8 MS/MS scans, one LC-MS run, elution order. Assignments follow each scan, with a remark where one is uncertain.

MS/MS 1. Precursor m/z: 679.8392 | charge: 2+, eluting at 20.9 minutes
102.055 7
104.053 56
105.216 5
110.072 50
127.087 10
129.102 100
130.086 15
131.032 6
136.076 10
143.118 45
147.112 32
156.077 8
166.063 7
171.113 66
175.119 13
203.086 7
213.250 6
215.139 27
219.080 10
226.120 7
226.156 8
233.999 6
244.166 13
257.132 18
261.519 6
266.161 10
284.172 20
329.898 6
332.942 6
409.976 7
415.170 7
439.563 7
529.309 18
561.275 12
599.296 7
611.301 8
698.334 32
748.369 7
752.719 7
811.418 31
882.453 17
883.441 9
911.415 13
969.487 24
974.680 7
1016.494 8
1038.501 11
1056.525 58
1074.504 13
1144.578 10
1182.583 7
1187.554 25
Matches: {"VAMSSALHNYHK with an M+1 precursor": "confident"}
Peak annotations: 147.112 is y1; 284.172 is y2; 561.275 is y4; 698.334 is y5; 811.418 is y6; 882.453 is y7; 969.487 is y8; 1056.525 is y9; 1187.554 is y10; 171.113 is b2; 1074.504 is b10; 129.102 is y1-H2O; 130.086 is y1-NH3; 266.161 is y2-H2O; 1038.501 is y9-H2O; 143.118 is a2; 203.086 is AM internal; 219.080 is MS internal; 415.170 is HNY internal; 104.053 is Imm-M; 110.072 is Imm-H; 136.076 is Imm-Y

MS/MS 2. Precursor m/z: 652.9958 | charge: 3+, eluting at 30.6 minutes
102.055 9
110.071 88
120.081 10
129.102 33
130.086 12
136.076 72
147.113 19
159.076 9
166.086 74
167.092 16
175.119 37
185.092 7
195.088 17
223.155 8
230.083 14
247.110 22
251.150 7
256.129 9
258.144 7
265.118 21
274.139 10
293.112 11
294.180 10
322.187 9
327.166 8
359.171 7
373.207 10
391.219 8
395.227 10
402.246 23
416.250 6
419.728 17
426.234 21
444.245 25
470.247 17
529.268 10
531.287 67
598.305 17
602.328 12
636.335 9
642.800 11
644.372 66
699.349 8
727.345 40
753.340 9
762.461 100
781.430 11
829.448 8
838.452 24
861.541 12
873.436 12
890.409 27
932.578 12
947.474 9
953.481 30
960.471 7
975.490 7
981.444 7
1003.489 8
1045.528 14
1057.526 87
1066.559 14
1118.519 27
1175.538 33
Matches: {"RNAQQEYLDGHIEGAVR with an M+1 precursor": "confident"}
Peak annotations: 175.119 is y1; 402.246 is y4; 531.287 is y5; 644.372 is y6; 781.430 is y7; 391.219 is y7(2+); 838.452 is y8; 419.728 is y8(2+); 953.481 is y9; 1066.559 is y10; 470.247 is b4; 598.305 is b5; 727.345 is b6; 890.409 is b7; 1003.489 is b8; 1118.519 is b9; 1175.538 is b10; 699.349 is a6; 167.092 is GH-CO internal; 195.088 is GH internal; 223.155 is HI-CO internal; 251.150 is HI internal; 265.118 is EY-CO internal; 293.112 is EY internal; 102.055 is Imm-E; 110.071 is Imm-H; 136.076 is Imm-Y

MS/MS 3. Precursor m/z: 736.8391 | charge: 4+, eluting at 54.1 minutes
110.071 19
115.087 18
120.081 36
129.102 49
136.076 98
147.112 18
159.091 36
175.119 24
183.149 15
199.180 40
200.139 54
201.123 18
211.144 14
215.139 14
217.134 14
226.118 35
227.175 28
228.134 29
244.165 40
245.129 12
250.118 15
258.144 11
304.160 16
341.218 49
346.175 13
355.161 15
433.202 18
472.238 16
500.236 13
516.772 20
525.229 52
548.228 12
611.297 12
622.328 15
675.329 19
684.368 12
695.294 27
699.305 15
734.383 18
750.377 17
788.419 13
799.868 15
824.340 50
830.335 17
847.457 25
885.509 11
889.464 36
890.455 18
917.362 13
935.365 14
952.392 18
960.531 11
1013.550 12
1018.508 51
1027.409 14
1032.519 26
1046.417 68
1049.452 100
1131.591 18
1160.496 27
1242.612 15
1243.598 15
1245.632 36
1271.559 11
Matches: {"RPSDNEMSEPKPFTYLPQEFDEER with an M+3 precursor": "confident"}
Peak annotations: 175.119 is y1; 304.160 is y2; 433.202 is y3; 548.228 is y4; 695.294 is y5; 824.340 is y6; 952.392 is y7; 1049.452 is y8; 525.229 is y8(2+); 699.305 is b6; 830.335 is b7; 917.362 is b8; 1046.417 is b9; 1271.559 is b11; 935.365 is y7-NH3; 799.868 is b14-H2O(2+); 346.175 is PFT internal; 355.161 is PQE internal; 734.383 is PKPFTY internal; 120.081 is Imm-F; 136.076 is Imm-Y

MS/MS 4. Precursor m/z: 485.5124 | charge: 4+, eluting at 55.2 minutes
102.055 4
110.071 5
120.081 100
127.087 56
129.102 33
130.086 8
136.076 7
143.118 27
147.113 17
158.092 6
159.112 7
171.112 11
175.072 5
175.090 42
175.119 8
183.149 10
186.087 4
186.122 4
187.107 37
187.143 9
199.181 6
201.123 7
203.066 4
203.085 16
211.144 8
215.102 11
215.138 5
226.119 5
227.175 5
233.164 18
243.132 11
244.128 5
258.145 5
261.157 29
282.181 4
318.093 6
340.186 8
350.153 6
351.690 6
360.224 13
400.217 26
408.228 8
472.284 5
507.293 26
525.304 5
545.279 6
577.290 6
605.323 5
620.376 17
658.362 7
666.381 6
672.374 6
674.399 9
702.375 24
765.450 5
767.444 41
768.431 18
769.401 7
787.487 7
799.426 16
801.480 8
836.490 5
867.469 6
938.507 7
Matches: {"GKPLEFLDSDAVDKYIK with an M+1 precursor": "confident"}
Peak annotations: 147.113 is y1; 666.381 is y5; 765.450 is y6; 836.490 is y7; 577.290 is y10(2+); 186.122 is b2; 525.304 is b5; 672.374 is b6; 129.102 is y1-H2O; 130.086 is y1-NH3; 507.293 is b5-H2O; 767.444 is b7-H2O; 768.431 is b7-NH3; 318.093 is DSD internal; 340.186 is PLE internal; 102.055 is Imm-E; 120.081 is Imm-F; 136.076 is Imm-Y

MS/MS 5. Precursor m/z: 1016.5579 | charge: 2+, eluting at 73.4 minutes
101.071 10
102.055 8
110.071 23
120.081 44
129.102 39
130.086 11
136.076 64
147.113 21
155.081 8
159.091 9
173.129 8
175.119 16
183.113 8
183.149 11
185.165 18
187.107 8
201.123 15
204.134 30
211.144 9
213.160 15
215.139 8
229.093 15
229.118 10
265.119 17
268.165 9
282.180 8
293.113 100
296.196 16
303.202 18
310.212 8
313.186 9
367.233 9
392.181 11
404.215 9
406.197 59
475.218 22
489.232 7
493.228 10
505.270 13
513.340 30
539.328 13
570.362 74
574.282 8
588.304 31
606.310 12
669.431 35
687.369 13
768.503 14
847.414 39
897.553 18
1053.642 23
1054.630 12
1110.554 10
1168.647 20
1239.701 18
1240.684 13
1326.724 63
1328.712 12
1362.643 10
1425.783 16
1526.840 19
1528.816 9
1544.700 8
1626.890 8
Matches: {"YEIVTVSADGVEVVGPLVGK with an M+1 precursor": "confident"}
Peak annotations: 147.113 is y1; 204.134 is y2; 303.202 is y3; 513.340 is y5; 570.362 is y6; 669.431 is y7; 768.503 is y8; 897.553 is y9; 1053.642 is y11; 1168.647 is y12; 1239.701 is y13; 1326.724 is y14; 1425.783 is y15; 1526.840 is y16; 293.113 is b2; 406.197 is b3; 505.270 is b4; 606.310 is b5; 129.102 is y1-H2O; 130.086 is y1-NH3; 187.107 is y2-NH3; 588.304 is b5-H2O; 687.369 is b6-H2O; 265.119 is a2; 155.081 is GP internal; 173.129 is VT-CO internal; 183.113 is VT-H2O internal; 183.149 is PL-CO internal; 185.165 is IV-CO internal; 201.123 is VT internal; 211.144 is PL internal; 213.160 is IV internal; 229.118 is VE internal; 268.165 is GPL internal; 310.212 is PLV internal; 367.233 is VGPL internal; 102.055 is Imm-E; 136.076 is Imm-Y

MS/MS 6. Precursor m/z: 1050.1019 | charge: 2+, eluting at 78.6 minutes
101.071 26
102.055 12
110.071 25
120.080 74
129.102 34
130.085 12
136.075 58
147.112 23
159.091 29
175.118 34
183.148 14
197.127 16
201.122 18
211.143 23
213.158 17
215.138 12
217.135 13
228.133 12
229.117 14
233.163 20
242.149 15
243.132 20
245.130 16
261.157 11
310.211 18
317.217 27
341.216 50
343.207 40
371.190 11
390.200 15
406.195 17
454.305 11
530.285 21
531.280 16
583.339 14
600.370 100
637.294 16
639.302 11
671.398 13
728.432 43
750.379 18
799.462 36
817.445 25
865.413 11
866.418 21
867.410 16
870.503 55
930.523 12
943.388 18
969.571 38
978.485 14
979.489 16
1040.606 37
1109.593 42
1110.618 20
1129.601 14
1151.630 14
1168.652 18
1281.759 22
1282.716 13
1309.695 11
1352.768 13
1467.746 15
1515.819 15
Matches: {"LVQIEYALQAVAAGAPSVGIK with an M+1 precursor": "confident"}
Peak annotations: 147.112 is y1; 317.217 is y3; 600.370 is y6; 671.398 is y7; 728.432 is y8; 799.462 is y9; 870.503 is y10; 969.571 is y11; 1040.606 is y12; 1168.652 is y13; 1281.759 is y14; 1352.768 is y15; 213.158 is b2; 341.216 is b3; 454.305 is b4; 583.339 is b5; 817.445 is b7; 930.523 is b8; 129.102 is y1-H2O; 130.085 is y1-NH3; 1151.630 is y13-NH3; 1282.716 is b12-NH3; 215.138 is IE-CO internal; 228.133 is VQ internal; 242.149 is QI internal; 243.132 is IE internal; 371.190 is QIE internal; 406.195 is IEY internal; 101.071 is Imm-Q; 102.055 is Imm-E; 136.075 is Imm-Y

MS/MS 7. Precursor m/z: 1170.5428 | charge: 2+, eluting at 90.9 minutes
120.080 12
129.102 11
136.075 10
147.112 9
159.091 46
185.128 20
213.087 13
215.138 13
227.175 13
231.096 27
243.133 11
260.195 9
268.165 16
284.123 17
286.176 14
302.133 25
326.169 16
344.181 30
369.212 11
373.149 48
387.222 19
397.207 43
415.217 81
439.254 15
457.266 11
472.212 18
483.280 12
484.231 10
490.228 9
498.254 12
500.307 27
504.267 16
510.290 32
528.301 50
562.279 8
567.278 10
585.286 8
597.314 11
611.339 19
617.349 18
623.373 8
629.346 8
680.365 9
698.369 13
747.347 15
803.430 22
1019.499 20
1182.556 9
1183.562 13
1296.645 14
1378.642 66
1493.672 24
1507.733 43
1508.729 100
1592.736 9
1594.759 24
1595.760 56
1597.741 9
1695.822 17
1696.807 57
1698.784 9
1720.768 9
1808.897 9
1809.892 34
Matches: {"DAWVFGAVDPNSGTATLMEMAR with an M+1 precursor": "likely"}
Peak annotations: 1378.642 is y13; 1493.672 is y14; 1592.736 is y15; 1720.768 is y17; 373.149 is b3; 472.212 is b4; 747.347 is b7; 120.080 is Imm-F; 159.091 is Imm-W

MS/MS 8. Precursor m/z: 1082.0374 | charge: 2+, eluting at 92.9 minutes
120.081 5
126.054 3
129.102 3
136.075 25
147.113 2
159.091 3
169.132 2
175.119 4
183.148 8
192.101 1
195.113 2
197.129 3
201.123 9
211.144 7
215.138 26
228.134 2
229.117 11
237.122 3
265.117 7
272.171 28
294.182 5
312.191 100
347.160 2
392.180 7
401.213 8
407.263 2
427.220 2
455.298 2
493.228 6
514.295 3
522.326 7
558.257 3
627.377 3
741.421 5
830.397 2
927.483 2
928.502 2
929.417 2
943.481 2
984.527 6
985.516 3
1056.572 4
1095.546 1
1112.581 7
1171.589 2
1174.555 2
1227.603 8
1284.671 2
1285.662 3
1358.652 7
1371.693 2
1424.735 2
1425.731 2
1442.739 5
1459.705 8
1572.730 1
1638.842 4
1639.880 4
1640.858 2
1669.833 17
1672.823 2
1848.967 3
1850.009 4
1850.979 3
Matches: {"DLYTPLTMDQGWNLLEPR with an M+1 precursor": "confident"}
Peak annotations: 175.119 is y1; 272.171 is y2; 401.213 is y3; 514.295 is y4; 627.377 is y5; 741.421 is y6; 984.527 is y8; 1112.581 is y9; 1227.603 is y10; 1358.652 is y11; 1459.705 is y12; 1669.833 is y14; 229.117 is b2; 392.180 is b3; 493.228 is b4; 1095.546 is y9-NH3; 201.123 is a2; 294.182 is TPL-H2O internal; 312.191 is TPL internal; 558.257 is PLTMD internal; 136.075 is Imm-Y; 159.091 is Imm-W

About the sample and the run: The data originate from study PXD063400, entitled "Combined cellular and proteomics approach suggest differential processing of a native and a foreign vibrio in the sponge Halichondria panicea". Sample organism: Halichondria panicea. The study compares how cells of the sponge Halichondria panicea respond to a native Vibrio isolate (Hal 281, from the sponge) and a foreign Vibrio isolate (NJ 1, from Nematostella vectensis). Whole sponges were incubated with either isolate or without added bacteria (seawater control) for 30 or 60 min, with 4 individuals per group. Dissociated sponge cell fractions were then analysed by label-free proteomics. Recorded for this sample: material: dissociated sponge cells. Proteins were cut into peptides with trypsin. Acquisition: HCD on Q Exactive Plus.